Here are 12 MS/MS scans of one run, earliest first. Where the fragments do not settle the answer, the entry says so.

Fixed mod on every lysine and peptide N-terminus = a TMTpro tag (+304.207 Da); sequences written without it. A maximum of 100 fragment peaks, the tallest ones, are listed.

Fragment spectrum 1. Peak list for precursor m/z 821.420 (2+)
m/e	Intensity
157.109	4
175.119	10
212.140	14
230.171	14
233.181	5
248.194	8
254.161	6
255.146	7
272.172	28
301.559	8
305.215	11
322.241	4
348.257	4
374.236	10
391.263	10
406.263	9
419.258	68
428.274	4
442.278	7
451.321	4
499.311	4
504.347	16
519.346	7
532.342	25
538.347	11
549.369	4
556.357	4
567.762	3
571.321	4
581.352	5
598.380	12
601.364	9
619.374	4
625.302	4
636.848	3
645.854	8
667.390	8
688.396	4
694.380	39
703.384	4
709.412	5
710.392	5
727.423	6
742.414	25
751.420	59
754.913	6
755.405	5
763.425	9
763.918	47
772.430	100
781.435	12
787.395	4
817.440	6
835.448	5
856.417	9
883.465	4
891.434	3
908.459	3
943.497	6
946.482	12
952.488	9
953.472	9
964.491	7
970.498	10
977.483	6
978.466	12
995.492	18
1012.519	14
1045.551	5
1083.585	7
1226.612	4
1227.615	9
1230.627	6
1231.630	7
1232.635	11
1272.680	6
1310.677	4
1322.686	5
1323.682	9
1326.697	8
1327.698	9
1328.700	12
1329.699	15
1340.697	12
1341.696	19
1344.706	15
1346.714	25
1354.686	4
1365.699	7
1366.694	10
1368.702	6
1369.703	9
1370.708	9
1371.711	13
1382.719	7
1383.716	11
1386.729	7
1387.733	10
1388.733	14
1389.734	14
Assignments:
* 772.430 = parent-98^2
* 419.258 = b1
* 272.172 = y2
* 532.342 = b2
* 504.347 = a2
* 1012.519 = y9-98
* 946.482 = b6-98
* 598.380 = y5
* 305.215 = cleaved tag
* 391.263 = a1
* 175.119 = y1
* 601.364 = b3-18
* 255.146 = y2-17
* 727.423 = y6
* 1272.680 = b9-98
* 254.161 = y2-18
* 817.440 = b5-98
* 710.392 = y6-17
* 581.352 = y5-17
* 709.412 = y6-18
* 1045.551 = b7-98
* 619.374 = b3
* 688.396 = b4-98
* 499.311 = y4
* 157.109 = y1-18
* 428.274 = y3
* 636.848 = b9-98^2
Putative peptide: NLSS[+79.9663]EEVARPR
Probability: 0.65
Alternative assignments: NLS[+79.9663]SEEVARPR - 0.30
Positional isomers that this scan does not fully resolve.
Source protein: SH3-containing GRB2-like protein 3-interacting protein 1 (Sgip1, Q8VD37) | Position in protein: 167-177

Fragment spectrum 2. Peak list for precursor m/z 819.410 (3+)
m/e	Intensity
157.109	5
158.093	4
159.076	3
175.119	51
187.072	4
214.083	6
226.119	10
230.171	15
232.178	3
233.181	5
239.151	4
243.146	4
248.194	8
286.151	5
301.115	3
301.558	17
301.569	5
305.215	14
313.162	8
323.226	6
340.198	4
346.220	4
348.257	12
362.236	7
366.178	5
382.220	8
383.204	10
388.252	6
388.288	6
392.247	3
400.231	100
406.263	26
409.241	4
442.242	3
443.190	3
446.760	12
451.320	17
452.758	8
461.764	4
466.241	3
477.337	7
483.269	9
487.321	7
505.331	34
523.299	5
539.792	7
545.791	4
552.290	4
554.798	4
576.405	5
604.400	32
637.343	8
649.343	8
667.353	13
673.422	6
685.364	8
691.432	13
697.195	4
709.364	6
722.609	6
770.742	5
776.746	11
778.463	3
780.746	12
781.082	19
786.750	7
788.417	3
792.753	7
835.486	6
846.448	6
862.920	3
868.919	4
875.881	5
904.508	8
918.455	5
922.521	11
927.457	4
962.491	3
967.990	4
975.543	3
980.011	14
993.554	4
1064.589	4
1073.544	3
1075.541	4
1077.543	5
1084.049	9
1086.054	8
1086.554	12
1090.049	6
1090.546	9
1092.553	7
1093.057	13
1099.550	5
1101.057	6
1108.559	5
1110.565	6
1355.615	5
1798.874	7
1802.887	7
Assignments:
* 400.231 = y3
* 175.119 = y1
* 505.331 = b2
* 604.400 = b3
* 406.263 = b1
* 305.215 = cleaved tag
* 980.011 = b18-98^2
* 667.353 = y6-98
* 691.432 = b4
* 922.521 = b7
* 226.119 = PQ internal
* 383.204 = y3-17
* 483.269 = y4-98
* 382.220 = y3-18
* 904.508 = b7-18
* 786.750 = parent-98^3
* 487.321 = b2-18
* 477.337 = a2
* 846.448 = b15^2
* 835.486 = b6
* 673.422 = b4-18
* 576.405 = a3
* 157.109 = y1-18
* 286.151 = y2-17
* 1064.589 = b9
* 461.764 = y8-98^2
* 927.457 = y19-98^2
* 554.798 = y10-98^2
* 993.554 = b8
* 158.093 = y1-17
* 187.072 = GE internal
* 159.076 = SA internal
* 778.463 = b5
* 442.242 = GEVR internal
* 975.543 = b8-18
Putative peptide: TVVSSGSAAGEGEVRPST[+79.9663]PQR
Probability: 0.98
Monoisotopic mass: 2455.2029 Da | Matched intensity: 51% | Source protein: XK-related protein 4 (Xkr4, Q5GH67) | Position in protein: 191-211

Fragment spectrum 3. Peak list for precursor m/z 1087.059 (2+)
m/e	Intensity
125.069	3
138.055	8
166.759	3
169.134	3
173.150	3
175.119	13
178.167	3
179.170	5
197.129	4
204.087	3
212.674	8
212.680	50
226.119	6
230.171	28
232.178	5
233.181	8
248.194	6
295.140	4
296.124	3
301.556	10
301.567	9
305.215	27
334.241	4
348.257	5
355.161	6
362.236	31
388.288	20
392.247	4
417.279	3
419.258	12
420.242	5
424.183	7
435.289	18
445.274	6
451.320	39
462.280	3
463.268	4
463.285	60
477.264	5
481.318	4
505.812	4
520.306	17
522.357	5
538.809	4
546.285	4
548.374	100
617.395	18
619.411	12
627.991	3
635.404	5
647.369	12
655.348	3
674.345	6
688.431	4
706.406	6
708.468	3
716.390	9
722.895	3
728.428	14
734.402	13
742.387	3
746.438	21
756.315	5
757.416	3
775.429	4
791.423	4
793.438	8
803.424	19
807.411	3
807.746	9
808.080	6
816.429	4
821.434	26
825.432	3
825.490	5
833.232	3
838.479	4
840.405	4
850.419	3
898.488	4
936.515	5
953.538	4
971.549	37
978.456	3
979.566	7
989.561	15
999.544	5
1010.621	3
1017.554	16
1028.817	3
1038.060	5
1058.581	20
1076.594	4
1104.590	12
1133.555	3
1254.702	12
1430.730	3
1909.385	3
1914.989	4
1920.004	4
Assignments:
* 548.374 = y2
* 463.285 = b2
* 451.320 = y1
* 971.549 = y6-98
* 362.236 = b1
* 305.215 = cleaved tag
* 821.434 = b6
* 746.438 = y4-98
* 1058.581 = y7-98
* 803.424 = b6-18
* 435.289 = a2
* 617.395 = y3-98
* 1017.554 = b8
* 989.561 = a8
* 734.402 = b5
* 1104.590 = b9
* 647.369 = b4
* 1254.702 = y9-98
* 716.390 = b5-18
* 793.438 = a6
* 226.119 = PQ internal
* 355.161 = PQE internal
* 706.406 = a5
* 445.274 = b2-18
* 999.544 = b8-18
* 1038.060 = parent-98^2
* 197.129 = PV internal
* 334.241 = a1
* 1076.594 = a9
* 169.134 = PV-28 internal
Putative peptide: GTPSSSPVSPQES[+79.9663]PK
Probability: 0.90
Alternative assignments: GTPSSSPVS[+79.9663]PQESPK - 0.10
Positional isomers that this scan does not fully resolve.
Monoisotopic mass: 2172.0961 Da | Matched intensity: 56% | Source protein: Sorbin and SH3 domain-containing protein 1 (Sorbs1, Q62417) | Position in protein: 50-64

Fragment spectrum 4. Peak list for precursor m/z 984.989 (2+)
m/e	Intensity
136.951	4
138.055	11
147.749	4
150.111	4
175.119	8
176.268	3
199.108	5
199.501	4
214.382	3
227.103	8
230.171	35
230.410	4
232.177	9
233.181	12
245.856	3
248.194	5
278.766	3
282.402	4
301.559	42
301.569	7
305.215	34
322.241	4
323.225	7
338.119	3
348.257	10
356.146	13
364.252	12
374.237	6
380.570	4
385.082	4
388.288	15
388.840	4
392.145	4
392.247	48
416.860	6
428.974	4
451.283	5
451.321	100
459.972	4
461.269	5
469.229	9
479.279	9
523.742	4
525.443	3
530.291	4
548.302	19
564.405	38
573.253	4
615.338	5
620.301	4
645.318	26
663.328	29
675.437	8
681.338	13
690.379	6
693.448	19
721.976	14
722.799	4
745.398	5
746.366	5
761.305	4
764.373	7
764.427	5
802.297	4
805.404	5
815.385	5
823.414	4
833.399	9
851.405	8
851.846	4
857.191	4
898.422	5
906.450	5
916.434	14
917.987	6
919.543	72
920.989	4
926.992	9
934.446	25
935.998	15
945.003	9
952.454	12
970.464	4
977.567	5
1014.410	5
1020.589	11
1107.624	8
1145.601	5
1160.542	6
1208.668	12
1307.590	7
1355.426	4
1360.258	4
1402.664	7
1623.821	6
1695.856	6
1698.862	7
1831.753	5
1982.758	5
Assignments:
* 451.321 = y1
* 919.543 = y5
* 392.247 = b1
* 564.405 = y2
* 305.215 = cleaved tag
* 663.328 = b4-98
* 548.302 = b3-98
* 693.448 = y3
* 935.998 = parent-98^2
* 356.146 = PEE internal
* 364.252 = a1
* 952.454 = b7-98
* 1208.668 = y8
* 1020.589 = y6
* 479.279 = b2
* 469.229 = PEEL internal
* 1107.624 = y7
* 851.405 = b6-98
* 227.103 = PE internal
* 675.437 = y3-18
* 764.373 = b5-98
* 1307.590 = b10-98
* 199.108 = TP internal
* 451.283 = a2
* 461.269 = b2-18
* 761.305 = b4
Putative peptide: SSS[+79.9663]DTSTPEELK
Probability: 0.90
Monoisotopic mass: 1967.9586 Da | Matched intensity: 50%

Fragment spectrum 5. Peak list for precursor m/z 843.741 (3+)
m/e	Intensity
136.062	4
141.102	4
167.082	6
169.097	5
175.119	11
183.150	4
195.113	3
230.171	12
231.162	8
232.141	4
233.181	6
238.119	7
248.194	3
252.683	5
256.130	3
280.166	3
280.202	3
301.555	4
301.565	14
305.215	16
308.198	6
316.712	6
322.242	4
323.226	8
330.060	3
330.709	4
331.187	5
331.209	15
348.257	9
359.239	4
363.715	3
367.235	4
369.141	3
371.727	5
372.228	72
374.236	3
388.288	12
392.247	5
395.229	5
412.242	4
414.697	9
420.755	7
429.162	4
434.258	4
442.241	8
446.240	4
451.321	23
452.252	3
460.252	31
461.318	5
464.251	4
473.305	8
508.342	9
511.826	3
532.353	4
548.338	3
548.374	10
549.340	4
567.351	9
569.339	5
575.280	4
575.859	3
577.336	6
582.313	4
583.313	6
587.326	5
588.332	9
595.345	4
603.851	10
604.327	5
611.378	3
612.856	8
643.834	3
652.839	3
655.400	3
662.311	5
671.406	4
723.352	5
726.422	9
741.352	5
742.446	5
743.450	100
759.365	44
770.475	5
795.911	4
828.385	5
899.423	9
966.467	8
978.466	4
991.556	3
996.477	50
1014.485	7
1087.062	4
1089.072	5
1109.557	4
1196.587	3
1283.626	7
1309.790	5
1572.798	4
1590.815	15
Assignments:
* 743.450 = b4-98
* 372.228 = b4-98^2
* 996.477 = y10-98
* 759.365 = y7
* 460.252 = y4
* 305.215 = cleaved tag
* 1590.815 = y16-98
* 331.209 = y3
* 175.119 = y1
* 414.697 = y8-98^2
* 899.423 = y9-98
* 612.856 = b9-98^2
* 231.162 = b1^2
* 442.241 = y4-18
* 1283.626 = y13-98
* 420.755 = b5-98^2
* 308.198 = PPI internal
* 461.318 = b1
* 169.097 = PA internal
* 569.339 = b8-98^2
* 395.229 = PPIS internal
* 662.311 = y6
* 828.385 = y8-98
* 741.352 = y7-18
* 595.345 = PPISSL internal
* 575.280 = y5
* 330.709 = b3^2
* 232.141 = y2
* 532.353 = b2
* 1109.557 = y11-98
* 141.102 = PA-28 internal
* 429.162 = PSDE internal
* 795.911 = y16-98^2
* 1196.587 = y12-98
* 652.839 = b9-18^2
* 195.113 = PP internal
Putative peptide: RAQT[+79.9663]PPISSLPAS[+79.9663]PSDEVGR
Probability: 0.99
Monoisotopic mass: 2528.1998 Da | Matched intensity: 58% | Source protein: HECT-type E3 ubiquitin transferase (Herc1, E9PZP8) | Position in protein: 2696-2715

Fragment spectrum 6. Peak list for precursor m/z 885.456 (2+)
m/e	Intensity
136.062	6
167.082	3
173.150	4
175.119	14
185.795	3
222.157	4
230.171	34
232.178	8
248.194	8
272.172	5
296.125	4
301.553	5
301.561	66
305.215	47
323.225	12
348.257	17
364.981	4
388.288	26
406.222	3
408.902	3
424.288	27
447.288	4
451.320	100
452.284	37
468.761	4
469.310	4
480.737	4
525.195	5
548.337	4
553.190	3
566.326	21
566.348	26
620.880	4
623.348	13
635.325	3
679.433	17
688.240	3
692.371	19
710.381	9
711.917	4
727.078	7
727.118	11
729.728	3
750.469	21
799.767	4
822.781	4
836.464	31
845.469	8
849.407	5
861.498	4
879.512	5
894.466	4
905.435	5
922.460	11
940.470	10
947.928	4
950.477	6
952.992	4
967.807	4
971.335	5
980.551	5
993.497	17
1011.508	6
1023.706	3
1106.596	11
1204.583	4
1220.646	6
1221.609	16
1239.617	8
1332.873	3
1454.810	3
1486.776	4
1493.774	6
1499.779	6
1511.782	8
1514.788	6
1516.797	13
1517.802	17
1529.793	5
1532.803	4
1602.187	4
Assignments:
* 451.320 = y1
* 305.215 = cleaved tag
* 452.284 = b1
* 836.464 = parent-98^2
* 424.288 = a1
* 566.348 = y2
* 750.469 = y4
* 566.326 = b2
* 692.371 = b4-98
* 993.497 = b7-98
* 679.433 = y3
* 1221.609 = b9-98
* 623.348 = b3
* 922.460 = b6-98
* 1220.646 = y9-98
* 980.551 = y6
* 879.512 = y5
* 548.337 = y2-18
* 861.498 = y5-18
* 1204.583 = y8
Putative peptide: FNGS[+79.9663]TEALDK
Probability: 0.55
Alternative assignments: FNGST[+79.9663]EALDK - 0.45
Positional isomers that this scan does not fully resolve.
Source protein: Neurabin-2 (Ppp1r9b, Q6R891) | Position in protein: 189-198

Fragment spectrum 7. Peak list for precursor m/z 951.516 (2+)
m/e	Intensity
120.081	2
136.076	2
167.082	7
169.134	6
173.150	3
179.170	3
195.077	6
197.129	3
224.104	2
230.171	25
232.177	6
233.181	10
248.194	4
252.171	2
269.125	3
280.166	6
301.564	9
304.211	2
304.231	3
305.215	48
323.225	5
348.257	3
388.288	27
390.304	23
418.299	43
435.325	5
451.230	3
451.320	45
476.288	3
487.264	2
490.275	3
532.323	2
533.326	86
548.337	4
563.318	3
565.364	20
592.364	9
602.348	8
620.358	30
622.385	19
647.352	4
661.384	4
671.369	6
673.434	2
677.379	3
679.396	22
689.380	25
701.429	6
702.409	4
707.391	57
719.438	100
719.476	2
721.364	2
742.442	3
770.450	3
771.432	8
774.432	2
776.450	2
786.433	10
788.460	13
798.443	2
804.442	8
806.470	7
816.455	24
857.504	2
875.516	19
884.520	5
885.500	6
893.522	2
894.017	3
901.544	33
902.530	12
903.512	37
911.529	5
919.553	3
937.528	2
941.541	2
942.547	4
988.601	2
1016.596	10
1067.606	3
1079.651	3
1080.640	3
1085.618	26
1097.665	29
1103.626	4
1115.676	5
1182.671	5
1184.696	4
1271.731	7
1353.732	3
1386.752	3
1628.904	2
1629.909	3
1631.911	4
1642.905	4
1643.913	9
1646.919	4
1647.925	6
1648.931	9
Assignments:
* 719.438 = y4
* 533.326 = b2
* 707.391 = b4
* 305.215 = cleaved tag
* 451.320 = y1
* 418.299 = b1
* 903.512 = b6
* 901.544 = y6-98
* 620.358 = b3
* 1097.665 = y8-98
* 1085.618 = b8-98
* 689.380 = b4-18
* 390.304 = a1
* 679.396 = a4
* 565.364 = y2
* 622.385 = y3
* 875.516 = a6
* 788.460 = y5-98
* 902.530 = parent-98^2
* 786.433 = b5-18
* 1016.596 = b7
* 592.364 = a3
* 804.442 = b5
* 602.348 = b3-18
* 1271.731 = y10-98
* 701.429 = y4-18
* 885.500 = b6-18
* 169.134 = PV-28 internal
* 1182.671 = b9-98
* 702.409 = y4-17
* 548.337 = y2-17
* 1184.696 = y9-98
* 197.129 = PV internal
* 1386.752 = y11-98
* 269.125 = PGN internal
* 1353.732 = b11-98
* 776.450 = a5
* 988.601 = a7
Putative peptide: LDSSPVLS[+79.9663]PGNK
Probability: 0.99
Monoisotopic mass: 1901.0156 Da | Matched intensity: 72% | Source protein: Misshapen-like kinase 1 (Mink1, Q9JM52) | Position in protein: 743-754

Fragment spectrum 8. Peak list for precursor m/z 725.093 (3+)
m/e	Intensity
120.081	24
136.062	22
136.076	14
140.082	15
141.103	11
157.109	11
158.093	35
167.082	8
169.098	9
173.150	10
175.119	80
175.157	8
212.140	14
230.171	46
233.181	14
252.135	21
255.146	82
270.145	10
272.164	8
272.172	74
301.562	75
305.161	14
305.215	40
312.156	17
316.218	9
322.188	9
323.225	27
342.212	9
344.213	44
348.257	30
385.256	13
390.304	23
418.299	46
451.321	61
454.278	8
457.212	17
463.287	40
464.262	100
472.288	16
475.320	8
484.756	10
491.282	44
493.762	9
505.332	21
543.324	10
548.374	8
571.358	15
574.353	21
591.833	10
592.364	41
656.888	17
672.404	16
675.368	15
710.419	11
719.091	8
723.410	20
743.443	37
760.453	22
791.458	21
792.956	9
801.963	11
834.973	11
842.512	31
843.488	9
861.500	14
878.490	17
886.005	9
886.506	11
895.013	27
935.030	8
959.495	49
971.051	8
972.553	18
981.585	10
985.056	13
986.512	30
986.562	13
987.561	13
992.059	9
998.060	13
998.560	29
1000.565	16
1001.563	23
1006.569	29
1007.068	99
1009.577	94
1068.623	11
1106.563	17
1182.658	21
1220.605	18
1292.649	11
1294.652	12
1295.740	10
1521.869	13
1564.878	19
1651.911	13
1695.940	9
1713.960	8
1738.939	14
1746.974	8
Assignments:
* 255.146 = y2-17
* 175.119 = y1
* 272.172 = y2
* 418.299 = b1
* 592.364 = b3
* 305.215 = cleaved tag
* 743.443 = y7
* 158.093 = y1-17
* 842.512 = y8
* 895.013 = b15^2
* 390.304 = a1
* 760.453 = b5
* 1182.658 = y11-17
* 791.458 = y15^2
* 252.135 = PAT-18 internal
* 574.353 = b3-18
* 505.332 = b2
* 1564.878 = y15-17
* 878.490 = y17^2
* 656.888 = y12^2
* 672.404 = y6
* 472.288 = y4
* 571.358 = y5
* 861.500 = b6
* 1738.939 = y17-17
* 385.256 = y3
* 1651.911 = y16-17
* 886.506 = b15-17^2
* 801.963 = b13^2
* 834.973 = y16^2
* 157.109 = y1-18
* 1068.623 = y10-17
* 1295.740 = y12-17
* 270.145 = PAT internal
* 591.833 = y11-17^2
* 981.585 = y9-17
* 543.324 = y10^2
* 886.005 = b15-18^2
* 792.956 = b13-18^2
* 843.488 = b6-18
* 454.278 = y4-18
* 719.091 = parent-18^3
Putative peptide: LSSPATLNSRVATVSLPR
Probability: 0.99
Monoisotopic mass: 2172.2551 Da | Matched intensity: 41% | Source protein: Trypsin (P00761) | Position in protein: 98-115

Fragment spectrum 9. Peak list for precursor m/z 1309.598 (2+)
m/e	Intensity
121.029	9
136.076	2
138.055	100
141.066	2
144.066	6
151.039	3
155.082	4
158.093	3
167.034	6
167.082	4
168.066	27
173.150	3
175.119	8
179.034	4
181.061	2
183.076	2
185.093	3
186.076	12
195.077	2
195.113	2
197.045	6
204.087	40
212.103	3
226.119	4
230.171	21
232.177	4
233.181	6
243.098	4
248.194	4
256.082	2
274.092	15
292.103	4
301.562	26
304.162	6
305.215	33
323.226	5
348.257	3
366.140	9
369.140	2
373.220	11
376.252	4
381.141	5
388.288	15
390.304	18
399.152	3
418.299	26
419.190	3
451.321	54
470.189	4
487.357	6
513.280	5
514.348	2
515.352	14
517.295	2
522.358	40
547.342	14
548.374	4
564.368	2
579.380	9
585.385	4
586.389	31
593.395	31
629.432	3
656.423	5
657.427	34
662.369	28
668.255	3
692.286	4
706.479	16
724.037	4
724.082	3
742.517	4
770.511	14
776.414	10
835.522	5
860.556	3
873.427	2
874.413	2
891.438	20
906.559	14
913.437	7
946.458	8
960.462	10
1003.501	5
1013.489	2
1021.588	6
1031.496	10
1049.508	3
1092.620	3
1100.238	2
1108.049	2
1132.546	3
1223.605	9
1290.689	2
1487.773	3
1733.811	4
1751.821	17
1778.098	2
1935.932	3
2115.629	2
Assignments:
* 451.321 = y1
* 522.358 = y2
* 305.215 = cleaved tag
* 593.395 = y3
* 662.369 = b3
* 418.299 = b1
* 891.438 = b5
* 390.304 = a1
* 706.479 = y4
* 906.559 = y6
* 547.342 = b2
* 1031.496 = b7-18
* 960.462 = b6-18
* 776.414 = b4
* 1021.588 = y7
* 835.522 = y5
* 1092.620 = y8
* 1132.546 = b8-98
* 1049.508 = b7
* 1290.689 = y10-98
* 873.427 = b5-18
* 874.413 = b5-17
Putative peptide: LEDNDSAT[+79.9663]S[+79.9663]EADAEIAAK
Probability: 0.60
Alternative assignments: LEDNDS[+79.9663]ATS[+79.9663]EADAEIAAK - 0.35
Positional isomers that this scan does not fully resolve.
Source protein: Centrosomal protein of 41 kDa (Cep41, Q99NF3) | Position in protein: 91-108

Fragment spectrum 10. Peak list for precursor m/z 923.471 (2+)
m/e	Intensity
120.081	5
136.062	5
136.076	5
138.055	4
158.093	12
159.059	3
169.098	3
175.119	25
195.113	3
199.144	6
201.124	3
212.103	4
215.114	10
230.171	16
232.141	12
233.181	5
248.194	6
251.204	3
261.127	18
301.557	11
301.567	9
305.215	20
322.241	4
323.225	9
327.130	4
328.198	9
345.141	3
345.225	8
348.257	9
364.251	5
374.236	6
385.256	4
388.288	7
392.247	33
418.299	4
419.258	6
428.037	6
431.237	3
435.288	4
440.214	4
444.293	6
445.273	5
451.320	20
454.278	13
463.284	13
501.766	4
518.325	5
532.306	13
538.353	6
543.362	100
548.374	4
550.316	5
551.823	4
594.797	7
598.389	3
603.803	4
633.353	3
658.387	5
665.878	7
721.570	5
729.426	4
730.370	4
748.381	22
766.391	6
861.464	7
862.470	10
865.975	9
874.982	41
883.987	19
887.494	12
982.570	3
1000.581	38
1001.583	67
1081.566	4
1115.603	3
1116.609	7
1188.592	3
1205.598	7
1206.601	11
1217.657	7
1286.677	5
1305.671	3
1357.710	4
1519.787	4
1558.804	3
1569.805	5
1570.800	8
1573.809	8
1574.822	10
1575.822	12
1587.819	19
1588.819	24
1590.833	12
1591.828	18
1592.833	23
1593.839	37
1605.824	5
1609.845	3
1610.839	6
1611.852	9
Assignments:
* 543.362 = y5
* 1000.581 = y10
* 392.247 = b1
* 175.119 = y1
* 748.381 = b5-98
* 305.215 = cleaved tag
* 532.306 = b3-18
* 463.284 = b2
* 887.494 = y9
* 232.141 = y2
* 158.093 = y1-17
* 215.114 = y2-17
* 328.198 = y3-17
* 345.225 = y3
* 861.464 = b6-98
* 1205.598 = b10-98
* 444.293 = y4
* 658.387 = y6
* 364.251 = a1
* 550.316 = b3
* 445.273 = b2-18
* 729.426 = y7
* 435.288 = a2
* 633.353 = b4-98
* 345.141 = GTAD internal
* 1115.603 = y11
* 982.570 = y10-18
Putative peptide: SAST[+79.9663]DLGTADVVLGR
Probability: 0.85
Alternative assignments: SAS[+79.9663]TDLGTADVVLGR - 0.10
Positional isomers that this scan does not fully resolve.
Monoisotopic mass: 1844.9206 Da | Matched intensity: 37% | Source protein: R3H domain-containing protein 2 (R3hdm2, Q80TM6) | Position in protein: 921-935

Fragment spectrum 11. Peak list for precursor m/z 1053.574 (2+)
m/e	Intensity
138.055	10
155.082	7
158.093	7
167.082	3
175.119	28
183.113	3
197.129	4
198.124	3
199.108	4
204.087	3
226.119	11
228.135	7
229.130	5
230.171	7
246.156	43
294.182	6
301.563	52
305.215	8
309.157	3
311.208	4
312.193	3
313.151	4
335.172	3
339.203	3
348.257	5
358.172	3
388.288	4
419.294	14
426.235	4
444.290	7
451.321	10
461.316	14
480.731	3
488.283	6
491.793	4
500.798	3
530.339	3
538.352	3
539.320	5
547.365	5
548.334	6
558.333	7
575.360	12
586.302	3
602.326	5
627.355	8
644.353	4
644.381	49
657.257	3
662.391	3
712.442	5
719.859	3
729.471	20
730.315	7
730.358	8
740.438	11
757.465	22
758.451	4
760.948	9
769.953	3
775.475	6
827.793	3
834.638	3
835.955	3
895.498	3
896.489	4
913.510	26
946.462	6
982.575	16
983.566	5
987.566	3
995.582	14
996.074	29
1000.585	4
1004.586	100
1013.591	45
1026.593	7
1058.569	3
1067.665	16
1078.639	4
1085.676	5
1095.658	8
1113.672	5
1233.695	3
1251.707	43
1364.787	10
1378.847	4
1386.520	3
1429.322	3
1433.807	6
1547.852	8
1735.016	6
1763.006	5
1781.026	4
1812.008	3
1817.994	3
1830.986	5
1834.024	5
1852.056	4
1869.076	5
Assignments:
* 1004.586 = parent-98^2
* 644.381 = b3-98
* 246.156 = y2
* 1251.707 = y11
* 175.119 = y1
* 913.510 = y8
* 757.465 = b4-98
* 982.575 = b6-98
* 461.316 = b1
* 575.360 = b2
* 226.119 = PQ internal
* 1364.787 = y12
* 760.948 = b11-98^2
* 305.215 = cleaved tag
* 1095.658 = b7-98
* 1547.852 = y14-98
* 228.135 = LN internal
* 158.093 = y1-17
* 1026.593 = y9
* 558.333 = b2-17
* 1433.807 = y13-98
* 488.283 = y4
* 548.334 = b7-98^2
* 294.182 = IPT-18 internal
* 547.365 = a2
* 1763.006 = b13-98
* 229.130 = y2-17
* 602.326 = y5
* 539.320 = PTLNL internal
* 199.108 = PT internal
* 426.235 = PTLN internal
* 896.489 = y8-17
* 1233.695 = y11-18
* 895.498 = y8-18
* 358.172 = y3-17
* 312.193 = IPT internal
* 339.203 = LPQ internal
* 198.124 = PQ-28 internal
Putative peptide: RNS[+79.9663]LPQIPTLNLEAR
Probability: 0.99
Monoisotopic mass: 2105.1319 Da | Matched intensity: 54% | Source protein: Protein-tyrosine kinase 2-beta (Ptk2b, Q9QVP9) | Position in protein: 373-387

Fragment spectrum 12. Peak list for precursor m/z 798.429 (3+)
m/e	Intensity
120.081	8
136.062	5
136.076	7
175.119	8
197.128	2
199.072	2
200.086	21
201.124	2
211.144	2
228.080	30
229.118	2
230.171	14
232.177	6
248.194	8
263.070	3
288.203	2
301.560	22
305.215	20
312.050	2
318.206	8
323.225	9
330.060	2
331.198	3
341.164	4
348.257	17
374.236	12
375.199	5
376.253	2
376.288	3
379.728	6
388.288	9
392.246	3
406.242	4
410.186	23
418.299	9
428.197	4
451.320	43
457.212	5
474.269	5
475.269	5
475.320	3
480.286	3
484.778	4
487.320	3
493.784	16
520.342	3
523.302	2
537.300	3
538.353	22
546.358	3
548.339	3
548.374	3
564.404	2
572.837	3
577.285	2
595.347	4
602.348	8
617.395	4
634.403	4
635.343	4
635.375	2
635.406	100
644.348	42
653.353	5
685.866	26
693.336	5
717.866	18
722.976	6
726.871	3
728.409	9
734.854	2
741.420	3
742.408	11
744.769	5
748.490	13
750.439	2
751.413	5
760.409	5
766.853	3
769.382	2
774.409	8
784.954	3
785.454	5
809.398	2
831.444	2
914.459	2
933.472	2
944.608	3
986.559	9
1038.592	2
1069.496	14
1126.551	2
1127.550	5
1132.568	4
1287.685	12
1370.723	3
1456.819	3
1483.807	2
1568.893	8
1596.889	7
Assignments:
* 635.406 = y3
* 451.320 = y1
* 644.348 = b9-98^2
* 538.353 = y2
* 305.215 = cleaved tag
* 717.866 = b10-98^2
* 493.784 = b6-98^2
* 748.490 = y4
* 1287.685 = b9-98
* 986.559 = b6-98
* 318.206 = y3^2
* 602.348 = b3-98
* 774.409 = b11-98^2
* 379.728 = b4-98^2
* 693.336 = b9^2
* 617.395 = y3-18
* 520.342 = y2-18
* 766.853 = b10^2
* 487.320 = b2-98
* 263.070 = DM[+15.9949] internal
* 944.608 = y6-64
* 537.300 = b7-98^2
* 229.118 = LD internal
* 577.285 = b7-18^2
* 201.124 = LD-28 internal
* 211.144 = LP internal
Putative peptide: S[+79.9663]LDRLDSVDM[+15.9949]LLPSK
Probability: 0.99
Monoisotopic mass: 2392.2570 Da | Matched intensity: 44% | Source protein: Disks large-associated protein 4 (Dlgap4, B1AZP2) | Position in protein: 415-429

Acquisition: Derived from Mus musculus. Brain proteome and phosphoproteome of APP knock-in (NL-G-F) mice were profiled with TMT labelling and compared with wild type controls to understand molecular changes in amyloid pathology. The sample: material: brain. Digestion of the proteins employed trypsin. Instrument: Q Exactive HF (fragmentation by HCD).